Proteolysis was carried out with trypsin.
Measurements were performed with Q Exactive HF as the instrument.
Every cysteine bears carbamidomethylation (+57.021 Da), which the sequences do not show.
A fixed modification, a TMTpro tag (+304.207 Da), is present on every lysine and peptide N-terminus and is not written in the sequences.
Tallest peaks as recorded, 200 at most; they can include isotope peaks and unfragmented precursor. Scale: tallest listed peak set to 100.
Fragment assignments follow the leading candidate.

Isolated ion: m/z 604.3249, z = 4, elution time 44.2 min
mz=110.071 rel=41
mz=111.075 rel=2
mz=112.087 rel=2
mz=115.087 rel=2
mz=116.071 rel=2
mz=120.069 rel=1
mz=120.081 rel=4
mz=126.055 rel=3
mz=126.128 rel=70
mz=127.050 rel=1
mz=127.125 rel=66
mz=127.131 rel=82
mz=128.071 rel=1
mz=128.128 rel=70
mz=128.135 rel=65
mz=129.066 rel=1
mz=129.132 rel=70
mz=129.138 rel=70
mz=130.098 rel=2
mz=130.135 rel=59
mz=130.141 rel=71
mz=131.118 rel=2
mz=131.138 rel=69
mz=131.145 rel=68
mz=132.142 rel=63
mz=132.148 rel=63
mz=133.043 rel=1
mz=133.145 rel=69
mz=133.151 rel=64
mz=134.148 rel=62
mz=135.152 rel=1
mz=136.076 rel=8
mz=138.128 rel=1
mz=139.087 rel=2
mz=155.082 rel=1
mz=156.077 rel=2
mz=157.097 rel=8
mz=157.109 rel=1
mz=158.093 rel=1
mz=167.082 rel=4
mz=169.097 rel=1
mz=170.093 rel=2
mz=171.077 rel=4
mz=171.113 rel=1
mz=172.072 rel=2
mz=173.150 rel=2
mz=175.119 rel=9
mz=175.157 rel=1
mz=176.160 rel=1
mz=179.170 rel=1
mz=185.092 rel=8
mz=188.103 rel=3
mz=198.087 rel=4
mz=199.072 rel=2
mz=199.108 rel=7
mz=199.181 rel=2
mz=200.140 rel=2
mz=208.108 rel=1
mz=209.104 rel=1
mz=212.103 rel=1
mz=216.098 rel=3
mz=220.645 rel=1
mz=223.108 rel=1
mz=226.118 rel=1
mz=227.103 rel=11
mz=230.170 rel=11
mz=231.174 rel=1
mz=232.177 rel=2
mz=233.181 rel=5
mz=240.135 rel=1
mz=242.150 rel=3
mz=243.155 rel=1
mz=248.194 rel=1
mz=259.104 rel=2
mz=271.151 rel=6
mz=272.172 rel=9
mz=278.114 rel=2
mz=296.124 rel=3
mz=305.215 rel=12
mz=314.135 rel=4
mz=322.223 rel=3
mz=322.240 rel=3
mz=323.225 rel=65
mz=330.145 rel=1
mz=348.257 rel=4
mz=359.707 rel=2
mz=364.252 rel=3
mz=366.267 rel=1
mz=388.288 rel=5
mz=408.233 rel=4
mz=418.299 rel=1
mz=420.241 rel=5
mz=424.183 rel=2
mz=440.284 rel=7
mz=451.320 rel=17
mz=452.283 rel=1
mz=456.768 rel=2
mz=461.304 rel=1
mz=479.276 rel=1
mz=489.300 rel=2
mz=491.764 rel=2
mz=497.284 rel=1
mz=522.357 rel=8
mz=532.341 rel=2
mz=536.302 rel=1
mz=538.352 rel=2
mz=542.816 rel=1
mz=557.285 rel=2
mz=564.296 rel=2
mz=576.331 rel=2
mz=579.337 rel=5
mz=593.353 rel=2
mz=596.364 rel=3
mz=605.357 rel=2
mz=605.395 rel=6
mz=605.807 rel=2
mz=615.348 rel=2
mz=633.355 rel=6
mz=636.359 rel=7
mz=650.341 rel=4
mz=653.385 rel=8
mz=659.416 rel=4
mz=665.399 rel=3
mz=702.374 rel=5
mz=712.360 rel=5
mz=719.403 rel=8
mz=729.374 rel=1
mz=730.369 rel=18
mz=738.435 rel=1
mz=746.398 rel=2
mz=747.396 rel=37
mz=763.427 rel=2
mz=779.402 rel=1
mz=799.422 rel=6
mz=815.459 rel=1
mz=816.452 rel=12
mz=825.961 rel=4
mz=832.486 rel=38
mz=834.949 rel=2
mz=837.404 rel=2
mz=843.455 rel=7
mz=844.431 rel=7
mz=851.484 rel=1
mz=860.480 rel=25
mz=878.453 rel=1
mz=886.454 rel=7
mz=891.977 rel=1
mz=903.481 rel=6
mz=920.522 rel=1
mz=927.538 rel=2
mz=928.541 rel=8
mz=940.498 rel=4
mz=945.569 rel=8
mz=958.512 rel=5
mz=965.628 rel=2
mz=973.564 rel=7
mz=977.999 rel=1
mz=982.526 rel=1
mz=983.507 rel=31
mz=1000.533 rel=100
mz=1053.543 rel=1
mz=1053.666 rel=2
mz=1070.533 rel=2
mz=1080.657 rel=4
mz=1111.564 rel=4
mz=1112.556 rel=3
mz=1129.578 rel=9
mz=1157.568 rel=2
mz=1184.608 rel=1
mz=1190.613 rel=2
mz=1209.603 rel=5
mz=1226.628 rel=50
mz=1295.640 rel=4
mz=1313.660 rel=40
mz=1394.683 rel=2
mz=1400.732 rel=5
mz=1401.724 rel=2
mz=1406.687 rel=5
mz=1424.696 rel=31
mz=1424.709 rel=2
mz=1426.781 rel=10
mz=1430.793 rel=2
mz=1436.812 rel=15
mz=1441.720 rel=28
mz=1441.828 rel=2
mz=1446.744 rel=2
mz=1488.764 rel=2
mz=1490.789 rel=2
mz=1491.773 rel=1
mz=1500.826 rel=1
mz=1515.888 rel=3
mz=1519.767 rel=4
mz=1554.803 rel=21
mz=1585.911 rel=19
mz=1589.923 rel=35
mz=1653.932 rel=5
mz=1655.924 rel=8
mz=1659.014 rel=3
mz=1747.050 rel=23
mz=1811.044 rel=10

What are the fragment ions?
y9+ at 1000.533; tag reporter at 127.131; tag reporter at 130.141; tag reporter at 129.132; tag reporter at 129.138; tag reporter at 128.128; tag reporter at 126.128; tag reporter at 133.145; tag reporter at 131.138; tag reporter at 131.145; tag reporter at 127.125; tag reporter at 128.135; tag reporter at 133.151; tag reporter at 132.148; tag reporter at 132.142; tag reporter at 134.148; tag reporter at 130.135; y11+ at 1226.628; y12+ at 1313.660; a6+ at 832.486; b5+ at 747.396; y9-NH3+ at 983.507; y13-NH3+ at 1424.696; y13+ at 1441.720; b6+ at 860.480; y14+ at 1554.803; b5-NH3+ at 730.369; whole tag at 305.215; y7+ at 816.452; internal PE at 227.103; y10+ at 1129.578; y1+ at 175.119; y2+ at 272.172; imm. Y at 136.076; internal SP-CO at 157.097; a7+ at 945.569; y6+ at 653.385; internal SP at 185.092; a5+ at 719.403; y6-NH3+ at 636.359; y8-NH3+ at 886.454; internal PE-CO at 199.108; b6-NH3+ at 843.455; b7+ at 973.564; y8+ at 903.481; y7-NH3+ at 799.422; b4+ at 633.355; y11-NH3+ at 1209.603; y13-H2O++ at 712.360; y5-NH3+ at 579.337; y10-H2O+ at 1111.564; y12-H2O+ at 1295.640; internal QS-H2O at 198.087; internal SPE at 314.135; internal SP-H2O at 167.082; internal SPE-H2O at 296.124; internal LQ at 242.150; internal QS-CO at 188.103; internal QS at 216.098; y5+ at 596.364; a4+ at 605.357; b2+ at 489.300; internal SGN at 259.104; y9-H2O++ at 491.764; b4-H2O+ at 615.348; b3+ at 576.331; internal GN at 172.072; imm. R-NH3 at 112.087; y1-NH3+ at 158.093; internal GP at 155.082; y1-H2O+ at 157.109; y9-H2O+ at 982.526; internal PA at 169.097; internal GPA at 226.118; a2+ at 461.304; internal LQ isotope at 243.155; tag reporter at 135.152

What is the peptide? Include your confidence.
PSSGNLLQSPEPSYGPARPR
Confidence in the match: 99%